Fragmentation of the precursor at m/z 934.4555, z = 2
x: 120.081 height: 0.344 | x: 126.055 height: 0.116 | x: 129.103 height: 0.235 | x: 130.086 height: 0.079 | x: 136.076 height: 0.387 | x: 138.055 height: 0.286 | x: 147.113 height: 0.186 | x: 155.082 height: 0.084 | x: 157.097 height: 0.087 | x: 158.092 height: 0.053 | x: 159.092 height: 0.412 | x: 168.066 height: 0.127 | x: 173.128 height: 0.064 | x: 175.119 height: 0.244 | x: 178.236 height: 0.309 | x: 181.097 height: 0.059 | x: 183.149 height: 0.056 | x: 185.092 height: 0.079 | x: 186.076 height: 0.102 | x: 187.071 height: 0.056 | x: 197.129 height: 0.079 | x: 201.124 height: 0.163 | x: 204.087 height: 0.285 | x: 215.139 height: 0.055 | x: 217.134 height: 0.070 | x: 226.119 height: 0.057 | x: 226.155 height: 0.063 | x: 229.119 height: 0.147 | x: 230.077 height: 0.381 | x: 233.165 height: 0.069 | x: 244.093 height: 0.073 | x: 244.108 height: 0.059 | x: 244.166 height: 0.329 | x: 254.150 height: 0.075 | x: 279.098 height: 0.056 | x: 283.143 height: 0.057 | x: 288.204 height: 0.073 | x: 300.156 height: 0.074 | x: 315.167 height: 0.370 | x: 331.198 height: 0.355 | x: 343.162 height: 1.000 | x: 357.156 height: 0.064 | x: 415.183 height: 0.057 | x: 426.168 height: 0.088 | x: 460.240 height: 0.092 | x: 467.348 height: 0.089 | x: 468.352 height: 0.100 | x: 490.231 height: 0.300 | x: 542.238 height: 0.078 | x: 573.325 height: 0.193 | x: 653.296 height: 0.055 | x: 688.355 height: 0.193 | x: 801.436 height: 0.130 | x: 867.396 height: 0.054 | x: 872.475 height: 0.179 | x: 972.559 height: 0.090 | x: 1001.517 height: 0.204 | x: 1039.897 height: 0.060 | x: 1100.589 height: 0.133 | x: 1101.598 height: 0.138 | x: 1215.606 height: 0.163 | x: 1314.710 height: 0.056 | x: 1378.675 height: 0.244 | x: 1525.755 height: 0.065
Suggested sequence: [+43.0058]-ADLFYDVEALDLESPK (good)
PTMs: carbamylation on the N-terminus; Chemical formula: C84H126N18O30; Monoisotopic mass: 1866.8887 Da; Precursor mass error: +4.1 ppm; Matched intensity: 66%; Cleavages seen: 14 of 15; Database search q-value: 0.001; Neutral mass: 1866.896 Da; Order not fixed by the main ion series: A1-D2
Ion assignments: 147.11 [y1] | 244.17 [y2] | 331.20 [y3] | 460.24 [y4] | 573.33 [y5] | 688.36 [y6] | 801.44 [y7] | 872.48 [y8] | 1001.52 [y9] | 1100.59 [y10] | 1215.61 [y11] | 1378.68 [y12] | 1525.76 [y13] | 230.08 [b2] | 343.16 [b3] | 490.23 [b4] | 653.30 [b5] | 867.40 [b7] | 129.10 [y1-H2O] | 130.09 [y1-NH3] | 226.16 [y2-H2O] | 315.17 [a3] | 157.10 [internal SP-CO] | 185.09 [internal SP] | 201.12 [internal DL-CO] | 229.12 [internal DL] | 279.10 [internal YD] | 300.16 [internal VEA] | 415.18 [internal DVEA] | 426.17 [internal FYD] | 120.08 [imm F] | 136.08 [imm Y] | 1101.60 [y10 13C]

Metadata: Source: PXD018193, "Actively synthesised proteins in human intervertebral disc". Taxon: Homo sapiens. The study examines newly synthesised proteins in human intervertebral disc tissue to compare young (scoliosis surgery) and aged degenerated discs. Nucleus pulposus and annulus fibrosus explants were cultured ex vivo with heavy arginine and lysine so that only newly made proteins carry the label. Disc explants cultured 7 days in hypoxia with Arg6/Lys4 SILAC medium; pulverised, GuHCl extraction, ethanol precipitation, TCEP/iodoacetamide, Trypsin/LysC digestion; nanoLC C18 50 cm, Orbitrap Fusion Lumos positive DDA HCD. Sample details: material: nucleus pulposus; treatment: ex vivo explant culture with heavy arginine and lysine in hypoxia (1% oxygen); time: 7 days; medium: arginine- and lysine-free alpha-MEM with 10% dialysed FBS, Arg6 and Lys4. Digestion protease: trypsin. The mass spectrometer used was Orbitrap Fusion Lumos, with HCD as the fragmentation method.